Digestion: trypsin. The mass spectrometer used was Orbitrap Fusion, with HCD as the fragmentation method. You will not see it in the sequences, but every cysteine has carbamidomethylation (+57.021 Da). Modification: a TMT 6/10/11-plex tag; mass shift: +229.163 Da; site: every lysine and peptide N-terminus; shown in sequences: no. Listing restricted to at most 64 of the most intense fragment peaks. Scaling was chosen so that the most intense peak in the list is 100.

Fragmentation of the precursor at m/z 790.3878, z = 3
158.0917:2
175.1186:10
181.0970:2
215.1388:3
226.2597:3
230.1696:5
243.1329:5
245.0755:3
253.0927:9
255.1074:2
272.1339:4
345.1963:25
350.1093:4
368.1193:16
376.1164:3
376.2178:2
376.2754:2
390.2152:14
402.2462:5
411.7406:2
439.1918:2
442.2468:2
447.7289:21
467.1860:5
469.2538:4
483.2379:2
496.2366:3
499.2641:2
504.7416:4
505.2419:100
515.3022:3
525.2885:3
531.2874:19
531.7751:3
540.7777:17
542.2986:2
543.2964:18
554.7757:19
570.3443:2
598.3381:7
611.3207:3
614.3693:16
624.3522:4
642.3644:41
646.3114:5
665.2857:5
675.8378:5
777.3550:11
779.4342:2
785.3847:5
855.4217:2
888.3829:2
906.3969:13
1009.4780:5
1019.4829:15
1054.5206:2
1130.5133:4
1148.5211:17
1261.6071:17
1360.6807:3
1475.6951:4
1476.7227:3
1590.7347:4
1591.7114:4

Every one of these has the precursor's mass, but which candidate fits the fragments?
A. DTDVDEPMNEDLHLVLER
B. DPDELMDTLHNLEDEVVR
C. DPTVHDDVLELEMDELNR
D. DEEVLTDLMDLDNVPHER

Option C. Matched b and y ions by option: 3 for A, 3 for B, 23 for C and 2 for D.

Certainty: almost certain, 99%
Assignments:
158.09,y1-17
175.12,y1
215.14,internal LE-28
230.17,whole tag
243.13,internal LE
245.08,internal DE
253.09,internal HD
272.13,y2-17
345.20,b1
368.12,internal HDD
376.12,internal EMD
390.22,b5^2
402.25,y3
442.25,b2
447.73,b6^2
467.19,internal VHDD
496.24,b7-18^2
505.24,b7^2
515.30,a3
525.29,b3-18
531.29,y4
543.30,b3
554.78,b8^2
611.32,b9^2
614.37,a4
624.35,b4-18
642.36,b4
646.31,y5
665.29,internal PTVHDD
675.84,b10^2
777.36,y6
888.38,y7-18
906.40,y7
1009.48,b7
1019.48,y8
1130.51,y9-18
1148.52,y9
1261.61,y10
1360.68,y11
1475.70,y12
1590.73,y13